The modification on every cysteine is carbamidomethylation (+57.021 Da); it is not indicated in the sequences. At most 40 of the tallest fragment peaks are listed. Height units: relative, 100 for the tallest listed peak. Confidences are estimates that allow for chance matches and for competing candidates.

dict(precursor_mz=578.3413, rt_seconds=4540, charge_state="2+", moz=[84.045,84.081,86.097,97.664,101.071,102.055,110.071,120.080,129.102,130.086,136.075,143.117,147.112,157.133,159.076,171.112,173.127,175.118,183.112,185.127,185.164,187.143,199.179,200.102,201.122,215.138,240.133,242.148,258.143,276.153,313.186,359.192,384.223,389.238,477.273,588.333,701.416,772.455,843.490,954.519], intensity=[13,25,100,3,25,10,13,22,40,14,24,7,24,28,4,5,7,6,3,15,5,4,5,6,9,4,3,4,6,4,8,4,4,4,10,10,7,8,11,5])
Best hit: ALQAALAQIEK
Confidence in the match: high
Modifications: none | Precursor error: +1.8 ppm | Intensity explained: 75% | Backbone bonds with an ion: 8 of 10 | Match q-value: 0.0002 | Measured neutral mass: 1154.668 Da | Residues whose order the peaks leave open: A1-L2, A7-Q8
Annotated peaks: 147.112 (y1), 276.153 (y2), 389.238 (y3), 588.333 (y5), 701.416 (y6), 772.455 (y7), 843.490 (y8), 185.127 (b2), 313.186 (b3), 384.223 (b4), 129.102 (y1-H2O), 130.086 (y1-NH3), 258.143 (y2-H2O), 954.519 (y9-NH3), 477.273 (y9-H2O(2+)), 157.133 (a2), 200.102 (QA internal), 242.148 (LQ internal), 84.045 (imm E-H2O), 84.081 (imm K-NH3), 86.097 (imm L/I), 101.071 (imm Q), 102.055 (imm E)

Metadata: Sample details: organism: Homo sapiens; material: dental calculus (archaeological). Digestion was done with trypsin. The mass spectrometer used was Q Exactive Plus, with HCD as the fragmentation method.